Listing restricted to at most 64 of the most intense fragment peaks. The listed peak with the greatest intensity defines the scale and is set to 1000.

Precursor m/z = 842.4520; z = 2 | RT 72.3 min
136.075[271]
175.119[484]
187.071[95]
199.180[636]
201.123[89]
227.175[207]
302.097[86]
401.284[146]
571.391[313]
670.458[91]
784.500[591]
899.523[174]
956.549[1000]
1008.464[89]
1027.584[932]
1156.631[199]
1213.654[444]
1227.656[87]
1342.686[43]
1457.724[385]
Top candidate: LLDQ[Deamidated]GQ[Deamidated]AGDNVGLLLR
Confidence: 98%
PTMs: deamidation on Q4 and deamidation on Q6
Elemental formula: C72H122N20O26
Mass error: +3.3 ppm
Neutral mass: 1682.889 Da
Ions assigned: y1 +R 175.12, y3 +LL 401.28, y5 +GL 571.39, y6 +V 670.46, y7 +N 784.50, y8 +D 899.52, y9 +G 956.55, y10 +A 1027.58, y11 +Q[Deamidated] 1156.63, y12 +G 1213.65, y13 +Q[Deamidated] 1342.69, y14 +D 1457.72, b2 +LL 227.18, a2 199.18, int Q[Deamidated]G 187.07, int DQ[Deamidated]G 302.10

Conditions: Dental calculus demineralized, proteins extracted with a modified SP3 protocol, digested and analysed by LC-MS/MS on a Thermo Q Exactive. The sample: organism: Homo sapiens (ancient); material: dental calculus; extract: demineralized, SP3 protein extraction. The proteins underwent trypsin digestion. Mass spectrometer: Q Exactive.